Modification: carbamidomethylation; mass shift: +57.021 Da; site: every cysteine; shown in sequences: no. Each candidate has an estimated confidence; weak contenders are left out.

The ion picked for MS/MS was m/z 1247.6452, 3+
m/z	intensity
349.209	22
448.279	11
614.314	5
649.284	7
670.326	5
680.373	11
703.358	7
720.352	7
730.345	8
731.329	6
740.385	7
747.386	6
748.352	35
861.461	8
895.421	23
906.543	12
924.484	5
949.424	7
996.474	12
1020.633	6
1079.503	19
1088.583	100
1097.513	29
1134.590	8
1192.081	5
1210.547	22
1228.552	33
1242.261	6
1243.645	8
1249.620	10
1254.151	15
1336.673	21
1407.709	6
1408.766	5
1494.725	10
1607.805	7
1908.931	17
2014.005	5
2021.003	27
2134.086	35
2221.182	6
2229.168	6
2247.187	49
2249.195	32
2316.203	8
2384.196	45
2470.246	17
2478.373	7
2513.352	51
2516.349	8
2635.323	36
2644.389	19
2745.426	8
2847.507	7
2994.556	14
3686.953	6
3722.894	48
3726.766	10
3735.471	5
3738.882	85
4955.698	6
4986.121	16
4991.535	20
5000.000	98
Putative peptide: EQIYDVFTTMPQNIQVILLSATM(+15.99)PSDVLEVTTK
Confidence: strong
Competing matches: none
Modifications: oxidation on M23
Formula: C166H270N38O55S2
Theoretical neutral mass: 3739.8940 Da
Precursor mass error: +5.3 ppm
Intensity explained: 52%
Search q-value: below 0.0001
Stretches of unproven order: E1-D5, P11-I17, T22-M23, P24-E29, T31-K33
Matched peaks: 349.209 = y3, 448.279 = y4, 649.284 = b5, 680.373 = internal PQNIQV, 720.352 = a6, 730.345 = b6-18, 731.329 = b6-17, 748.352 = b6, 895.421 = b7, 996.474 = b8, 1079.503 = b9-18, 1088.583 = y10, 1097.513 = b9, 1210.547 = b10-18, 1228.552 = b10, 1336.673 = y12, 1407.709 = y13, 1494.725 = y14, 1607.805 = y15, 2021.003 = b17, 2134.086 = b18, 2229.168 = b19-18, 2247.187 = b19, 2316.203 = b20-18, 2513.352 = y23, 2635.323 = b23-18, 2644.389 = y24, 2745.426 = y25

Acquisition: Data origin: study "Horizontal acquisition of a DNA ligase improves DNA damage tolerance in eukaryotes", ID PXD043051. Organism: Adineta vaga. Sample conditions: material: whole animal soluble protein extract. Digestion was done with trypsin. Acquisition was done on timsTOF Pro.